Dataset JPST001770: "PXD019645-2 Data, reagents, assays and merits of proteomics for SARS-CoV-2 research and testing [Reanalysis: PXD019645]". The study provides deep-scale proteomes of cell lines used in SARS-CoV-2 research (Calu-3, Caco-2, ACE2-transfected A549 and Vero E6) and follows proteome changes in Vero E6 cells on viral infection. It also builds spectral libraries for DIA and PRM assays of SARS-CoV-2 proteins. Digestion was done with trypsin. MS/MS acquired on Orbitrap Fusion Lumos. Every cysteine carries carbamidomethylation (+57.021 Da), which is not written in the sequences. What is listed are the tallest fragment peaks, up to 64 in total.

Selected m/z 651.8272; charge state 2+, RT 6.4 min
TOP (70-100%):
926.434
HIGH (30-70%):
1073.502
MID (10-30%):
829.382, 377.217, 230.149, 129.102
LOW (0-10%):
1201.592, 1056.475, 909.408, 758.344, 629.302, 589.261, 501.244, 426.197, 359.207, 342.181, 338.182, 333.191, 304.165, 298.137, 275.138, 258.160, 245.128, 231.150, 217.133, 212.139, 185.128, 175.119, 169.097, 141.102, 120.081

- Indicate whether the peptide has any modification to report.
  No, nothing to report.

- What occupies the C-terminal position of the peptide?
  Arginine, R.

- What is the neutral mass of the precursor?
  Taking the proton mass 1.00728 off the m/z and then multiplying by 2 gives 1301.640 Da.

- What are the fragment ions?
  120.08 is F immonium; 141.10 is internal PA-CO; 169.10 is internal PA; 175.12 is y1+; 212.14 is b2-H2O+; 217.13 is internal FP-CO; 230.15 is b2+; 245.13 is internal FP; 298.14 is internal PAE; 338.18 is y2+; 359.21 is b3-H2O+; 377.22 is b3+; 426.20 is internal PAEQ; 501.24 is y3+; 589.26 is internal PAEQY; 629.30 is y4+; 758.34 is y5+; 829.38 is y6+; 909.41 is y7-NH3+; 926.43 is y7+; 1056.48 is y8-NH3+; 1073.50 is y8+; 1201.59 is y9+

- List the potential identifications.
  TKFPAEQYYR
Certainty: near certain

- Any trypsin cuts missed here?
  1 (after K2).